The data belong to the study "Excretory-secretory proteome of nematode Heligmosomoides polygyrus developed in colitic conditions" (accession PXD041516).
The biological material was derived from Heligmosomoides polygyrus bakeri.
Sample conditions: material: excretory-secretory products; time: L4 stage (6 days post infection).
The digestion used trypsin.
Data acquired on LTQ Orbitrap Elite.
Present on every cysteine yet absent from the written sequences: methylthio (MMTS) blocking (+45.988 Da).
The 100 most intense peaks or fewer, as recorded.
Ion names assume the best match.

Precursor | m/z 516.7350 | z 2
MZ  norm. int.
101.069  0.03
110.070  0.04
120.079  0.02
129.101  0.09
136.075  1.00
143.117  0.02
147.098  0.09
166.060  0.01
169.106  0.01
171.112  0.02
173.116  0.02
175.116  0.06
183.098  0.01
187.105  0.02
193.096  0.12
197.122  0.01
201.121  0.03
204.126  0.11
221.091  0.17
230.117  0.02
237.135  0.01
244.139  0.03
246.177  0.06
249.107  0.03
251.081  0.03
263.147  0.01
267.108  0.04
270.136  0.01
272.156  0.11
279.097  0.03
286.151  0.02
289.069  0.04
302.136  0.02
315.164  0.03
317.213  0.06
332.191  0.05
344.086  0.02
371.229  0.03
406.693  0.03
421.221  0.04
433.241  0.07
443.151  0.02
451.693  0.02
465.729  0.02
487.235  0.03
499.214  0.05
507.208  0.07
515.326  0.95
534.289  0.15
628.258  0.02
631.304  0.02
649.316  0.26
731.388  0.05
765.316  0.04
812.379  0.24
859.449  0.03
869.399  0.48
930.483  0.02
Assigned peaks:
m/z 332.191: y3
m/z 433.241: y4
m/z 534.289: y5
m/z 649.316: y6
m/z 812.379: y7
m/z 406.693: y7 2+
m/z 869.399: y8
m/z 221.091: b2
m/z 129.101: y1-H2O
m/z 315.164: y3-NH3
m/z 631.304: y6-H2O
m/z 193.096: a2
m/z 279.097: int YD
m/z 136.075: Y immonium
Possible identities:
1. YGYDTTQGK [confident, 99%]
Mods: none; Theoretical neutral mass: 1031.4560 Da; Intensity explained: 53%; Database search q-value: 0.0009; Protein match: Kunitz/Bovine pancreatic trypsin inhibitor domain protein (HPBE_LOCUS14920, A0A183G177); Protein positions: 37-45; Organism: Heligmosomoides polygyrus; Precursor neutral mass: 1031.455 Da